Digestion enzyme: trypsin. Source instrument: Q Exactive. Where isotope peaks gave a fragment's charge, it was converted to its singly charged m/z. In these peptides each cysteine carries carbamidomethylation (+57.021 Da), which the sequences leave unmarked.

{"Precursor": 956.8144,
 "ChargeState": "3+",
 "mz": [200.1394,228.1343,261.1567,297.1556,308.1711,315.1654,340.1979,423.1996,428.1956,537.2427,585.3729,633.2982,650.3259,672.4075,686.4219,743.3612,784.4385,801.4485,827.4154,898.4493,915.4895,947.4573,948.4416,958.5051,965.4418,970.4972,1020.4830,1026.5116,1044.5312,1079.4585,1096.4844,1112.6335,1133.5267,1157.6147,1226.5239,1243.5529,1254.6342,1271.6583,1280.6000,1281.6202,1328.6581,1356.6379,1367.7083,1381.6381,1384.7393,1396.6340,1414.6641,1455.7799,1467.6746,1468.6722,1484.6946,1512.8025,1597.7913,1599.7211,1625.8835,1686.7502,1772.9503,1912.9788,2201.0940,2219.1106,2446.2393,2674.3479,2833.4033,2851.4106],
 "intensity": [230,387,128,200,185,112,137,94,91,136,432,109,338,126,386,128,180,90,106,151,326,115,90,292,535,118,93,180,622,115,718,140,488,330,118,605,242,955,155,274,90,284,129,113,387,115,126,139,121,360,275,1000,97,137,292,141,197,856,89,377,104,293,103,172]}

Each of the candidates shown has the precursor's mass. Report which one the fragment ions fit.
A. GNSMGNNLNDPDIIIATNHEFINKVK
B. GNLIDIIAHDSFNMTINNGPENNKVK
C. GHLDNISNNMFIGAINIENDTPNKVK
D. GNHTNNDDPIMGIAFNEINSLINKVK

The answer is C, GHLDNISNNMFIGAINIENDTPNKVK. b and y ions with a match: 0 for A, 0 for B, 25 for C and 0 for D.

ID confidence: 99%
Assignments: y14 at 1512.8025; y11 at 1271.6583; b10 at 1096.4844; y9 at 1044.5312; b11 at 1243.5529; b9 at 965.4418; b21-18(2+) at 1133.5267; y5 at 585.3729; internal NI at 228.1343; y12 at 1384.7393; y6 at 686.4219; y20 at 2219.1106; b6 at 650.3259; y10 at 1157.6147; y8 at 915.4895; y24 at 2674.3479; y15 at 1625.8835; b12 at 1356.6379; b14 at 1484.6946; y11-17 at 1254.6342; internal NI-28 at 200.1394; internal NIS-18 at 297.1556; y16 at 1772.9503; b3 at 308.1711; y13 at 1455.7799; internal PNK at 340.1979; b5 at 537.2427; y12-17 at 1367.7083; b14-17 at 1467.6746; b11-17 at 1226.5239; b13-17 at 1396.6340; b10-17 at 1079.4585; internal NIS at 315.1654; b6-17 at 633.2982; y22 at 2446.2393; b15 at 1597.7913; b4 at 423.1996; y7 at 801.4485; y20-18 at 2201.0940